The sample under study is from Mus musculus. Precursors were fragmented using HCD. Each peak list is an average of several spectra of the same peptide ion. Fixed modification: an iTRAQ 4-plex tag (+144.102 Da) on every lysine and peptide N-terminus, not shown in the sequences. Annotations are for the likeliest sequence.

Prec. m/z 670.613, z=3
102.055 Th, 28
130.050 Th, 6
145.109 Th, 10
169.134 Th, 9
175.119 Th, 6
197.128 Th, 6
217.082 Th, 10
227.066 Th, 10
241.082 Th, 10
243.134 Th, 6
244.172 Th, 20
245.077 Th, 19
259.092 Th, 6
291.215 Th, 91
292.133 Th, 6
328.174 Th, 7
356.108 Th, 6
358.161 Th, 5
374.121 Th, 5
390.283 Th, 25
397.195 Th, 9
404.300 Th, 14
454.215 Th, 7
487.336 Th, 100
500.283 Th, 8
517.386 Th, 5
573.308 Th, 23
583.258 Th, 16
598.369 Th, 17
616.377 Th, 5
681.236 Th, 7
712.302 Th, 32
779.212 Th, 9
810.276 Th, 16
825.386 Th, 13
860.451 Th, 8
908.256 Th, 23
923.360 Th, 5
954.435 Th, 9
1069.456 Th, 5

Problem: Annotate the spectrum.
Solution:
m/z 487.34: y3
m/z 291.22: y1
m/z 102.06: immonium E
m/z 390.28: y2
m/z 908.26: b7
m/z 244.17: y3++
m/z 245.08: internal ED
m/z 598.37: y4-H2O
m/z 810.28: b7-H3PO4
m/z 241.08: internal EE-H2O
m/z 145.11: intact tag
m/z 227.07: internal ED-H2O
m/z 217.08: internal ED-CO
m/z 169.13: internal PV-CO
m/z 779.21: b6
m/z 860.45: y6
m/z 328.17: b3-H3PO4
m/z 681.24: b6-H3PO4
m/z 259.09: internal EE
m/z 243.13: internal EL
m/z 356.11: internal EDE-H2O
m/z 197.13: internal PV
m/z 923.36: b8-H3PO4
m/z 374.12: internal EDE
m/z 616.38: y4
m/z 358.16: internal LED

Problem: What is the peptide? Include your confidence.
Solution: GGS[Phospho]S[Phospho]GEELEDEEPVK (confidence 99%)